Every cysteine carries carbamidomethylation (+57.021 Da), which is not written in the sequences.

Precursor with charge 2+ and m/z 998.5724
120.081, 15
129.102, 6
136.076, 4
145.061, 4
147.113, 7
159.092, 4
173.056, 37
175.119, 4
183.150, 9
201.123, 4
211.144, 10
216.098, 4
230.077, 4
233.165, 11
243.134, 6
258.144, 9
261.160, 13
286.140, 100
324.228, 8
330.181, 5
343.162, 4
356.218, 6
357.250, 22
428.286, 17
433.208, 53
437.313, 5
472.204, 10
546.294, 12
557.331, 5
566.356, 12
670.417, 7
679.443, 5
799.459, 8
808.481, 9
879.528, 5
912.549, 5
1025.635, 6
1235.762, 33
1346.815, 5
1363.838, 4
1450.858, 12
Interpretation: [Carbamyl]-EIFLSQPILLELEAPLK (0.99)
Mods: carbamylation on the N-terminus; Calculated monoisotopic mass: 1995.1292 Da; Precursor error: +0.5 ppm; Backbone bonds with an ion: 14 of 16
Peak assignments:
120.081 → immonium F
129.102 → y1-H2O
145.061 → a1
147.113 → y1
173.056 → b1
183.150 → int. PI-CO
201.123 → int. LS
211.144 → int. PI
216.098 → int. SQ
233.165 → int. IF-CO
243.134 → int. LE
258.144 → a2
261.160 → int. IF
286.140 → b2
324.228 → int. PIL
356.218 → int. LLE
357.250 → y3
428.286 → y4
433.208 → b3
437.313 → int. PILL
546.294 → b4
557.331 → y5
566.356 → int. PILLE
670.417 → y6
679.443 → int. PILLEL
799.459 → y7
912.549 → y8
1025.635 → y9
1235.762 → y11
1346.815 → y12-NH3
1363.838 → y12
1450.858 → y13

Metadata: Taxon: Homo sapiens. Sample conditions: clinical group: histologically normal; time: adult; material: monocytes; extract: basic reversed-phase peptide fractionation; method: basic reversed-phase fractionation, LTQ Orbitrap Elite; fraction: 02. Peptides were generated by digestion with trypsin. The technique used to fragment the peptides was HCD.